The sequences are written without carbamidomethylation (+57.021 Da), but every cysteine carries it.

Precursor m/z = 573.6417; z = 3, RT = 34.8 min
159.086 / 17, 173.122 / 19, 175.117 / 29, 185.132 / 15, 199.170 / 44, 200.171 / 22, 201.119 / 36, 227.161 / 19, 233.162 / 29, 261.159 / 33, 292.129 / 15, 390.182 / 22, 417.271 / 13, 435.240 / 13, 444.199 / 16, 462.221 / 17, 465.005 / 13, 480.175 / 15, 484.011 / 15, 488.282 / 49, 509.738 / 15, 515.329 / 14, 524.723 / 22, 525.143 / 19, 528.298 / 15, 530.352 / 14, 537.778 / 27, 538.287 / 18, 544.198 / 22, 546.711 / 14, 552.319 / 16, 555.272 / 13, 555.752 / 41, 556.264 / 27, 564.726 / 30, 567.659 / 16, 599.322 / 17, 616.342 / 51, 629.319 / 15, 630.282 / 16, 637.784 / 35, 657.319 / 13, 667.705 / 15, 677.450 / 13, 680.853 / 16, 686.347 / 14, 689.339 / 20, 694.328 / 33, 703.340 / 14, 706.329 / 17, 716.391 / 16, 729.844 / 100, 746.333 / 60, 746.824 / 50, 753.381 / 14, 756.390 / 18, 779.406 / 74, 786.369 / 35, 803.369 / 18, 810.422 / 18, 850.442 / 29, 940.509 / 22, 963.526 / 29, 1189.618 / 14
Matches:
- VTSKNPELAYQALER - firm
Mods: none
Chemical formula: C75H123N21O25
Calculated mass: 1717.8999 Da
Precursor mass error: +2.0 ppm
Intensity explained: 25%
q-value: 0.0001
Protein match: ClpB, putative (TGME49_275690, S8FDW1)
Precursor neutral mass: 1717.903 Da
Assignments: 175.12 -> y1 | 488.28 -> y4 | 616.34 -> y5 | 779.41 -> y6 | 850.44 -> y7 | 963.53 -> y8 | 1189.62 -> y10 | 716.39 -> y12^2 | 810.42 -> y14^2 | 756.39 -> b7 | 435.24 -> b8^2 | 940.51 -> b9 | 537.78 -> y9-H2O^2

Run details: Material from Toxoplasma gondii ME49 was analysed. Proximity-labelling proteomics in Toxoplasma gondii to map protein neighbourhoods of the inner conoid. CF5-TurboID samples were compared with cytosolic TurboID controls, and N- and C-terminal ICAT TurboID fusions were compared with matching controls, with two to three biological replicates each. Recorded for this sample: extract: streptavidin enrichment of biotinylated proteins, in-gel tryptic digest. Proteins were subjected to digestion with trypsin.